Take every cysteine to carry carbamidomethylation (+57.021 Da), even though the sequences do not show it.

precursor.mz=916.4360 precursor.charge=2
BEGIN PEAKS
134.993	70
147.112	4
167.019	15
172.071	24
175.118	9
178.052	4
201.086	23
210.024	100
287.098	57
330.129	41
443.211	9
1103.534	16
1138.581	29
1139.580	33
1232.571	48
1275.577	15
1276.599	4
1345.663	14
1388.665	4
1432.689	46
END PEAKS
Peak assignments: 175.12 (y1 +R); 1103.53 (y9); 1232.57 (y10 +E); 1345.66 (y11 +I); 1432.69 (y12 +S); 172.07 (b2 +NG); 287.10 (b3 +D)
Matches:
1. NGDISIENNDTIEELR (confidence 0.90)
Molecular formula: C74H122N22O32 | Share of listed intensity explained: 38% | Backbone bonds with an ion: 7 of 15 | Protein: dGMP, dTMP, dhydroxyCMP kinase (PP_1964, Q88LG8) | Position in protein: 239-254 | Species: Pseudomonas putida | Neutral mass: 1830.857 Da | Order not shown by the fragments: N1-G2, N8-L15

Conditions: Source organism: Pseudomonas putida KT2440. Sample conditions: strain: PaW85 (KT2440 isogenic); material: whole cells; genotype: wild type; medium: M9 glucose + casamino acids; time: mid-log phase. enzyme=trypsin. Instrument | LTQ Orbitrap XL.